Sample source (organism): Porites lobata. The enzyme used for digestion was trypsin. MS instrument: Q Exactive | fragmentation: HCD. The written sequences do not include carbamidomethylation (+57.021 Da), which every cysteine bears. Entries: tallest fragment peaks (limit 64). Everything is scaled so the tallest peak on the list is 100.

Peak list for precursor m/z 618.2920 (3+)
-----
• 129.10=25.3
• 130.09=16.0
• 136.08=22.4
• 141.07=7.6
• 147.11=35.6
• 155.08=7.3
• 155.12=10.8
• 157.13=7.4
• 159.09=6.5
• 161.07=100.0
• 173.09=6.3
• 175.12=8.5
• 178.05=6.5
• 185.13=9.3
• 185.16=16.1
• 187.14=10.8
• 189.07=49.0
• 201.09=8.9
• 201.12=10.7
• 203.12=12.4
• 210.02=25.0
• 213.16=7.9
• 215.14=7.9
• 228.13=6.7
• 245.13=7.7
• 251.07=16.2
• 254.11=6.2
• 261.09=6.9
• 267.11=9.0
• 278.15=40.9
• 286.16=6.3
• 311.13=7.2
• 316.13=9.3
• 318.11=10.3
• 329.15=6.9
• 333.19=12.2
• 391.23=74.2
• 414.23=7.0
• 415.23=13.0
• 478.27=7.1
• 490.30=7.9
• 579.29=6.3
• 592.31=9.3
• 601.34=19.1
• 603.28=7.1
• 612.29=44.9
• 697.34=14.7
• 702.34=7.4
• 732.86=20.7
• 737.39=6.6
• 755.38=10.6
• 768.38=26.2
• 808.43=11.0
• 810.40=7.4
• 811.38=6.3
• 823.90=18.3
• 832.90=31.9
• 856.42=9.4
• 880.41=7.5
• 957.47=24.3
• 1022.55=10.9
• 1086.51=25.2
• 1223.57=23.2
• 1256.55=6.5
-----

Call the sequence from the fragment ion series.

A neutral mass of 1851.854 Da follows from the precursor at m/z 618.2920 with charge 3+.

y series read C-terminus first; origin at water plus a proton (19.018):
y1 147.11: +128.09 = K
y2 278.15: +131.04 = M
y3 391.23: +113.08 = L/I
y4 478.27: +87.04 = S
y5 592.31: +114.04 = N
y6 755.38: +163.07 = Y
y7 856.42: +101.04 = T
y8 957.47: +101.05 = T
y9 1086.51: +129.04 = E
y10 1223.57: +137.06 = H
From the final y ion to the whole peptide (MH+): 629.29 = a gap (residues unknown)

b series, reading in from the N-terminus, initial value a proton (1.007):
b2 189.07: +188.06 = possibly G + M, or S + T
b3 318.11: +129.04 = E

Joining the ladders at b 318.11 and y 1223.57: 312.19 = possibly R + R

That gives [188.06]E[312.19]HETTYNSLMK; these steps do not settle the rest. L stands for leucine or isoleucine, which have the same mass.

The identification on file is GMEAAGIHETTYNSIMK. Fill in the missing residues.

188.06: GM, 188.062 by calculation
312.19: AAGI, 312.180 by calculation
The peptide's calculated mass is 1851.850 Da.

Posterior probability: 99%
Identified fragments: 147.11 (y1 +K), 278.15 (y2 +M), 391.23 (y3 +I), 478.27 (y4 +S), 592.31 (y5 +N), 755.38 (y6 +Y), 856.42 (y7 +T), 957.47 (y8 +T), 1086.51 (y9 +E), 1223.57 (y10 +H), 612.29 (y10(2+)), 697.34 (y12(2+) +GI), 732.86 (y13(2+) +A), 768.38 (y14(2+) +A), 832.90 (y15(2+) +E), 189.07 (b2 +GM), 318.11 (b3 +E), 129.10 (y1-H2O), 130.09 (y1-NH3), 603.28 (y10-H2O(2+)), 823.90 (y15-H2O(2+)), 161.07 (a2), 173.09 (internal-EA-CO), 201.09 (internal-EA), 201.12 (internal-SI), 261.09 (internal-ME), 267.11 (internal-HE), 329.15 (internal-EAAG), 136.08 (Imm-Y)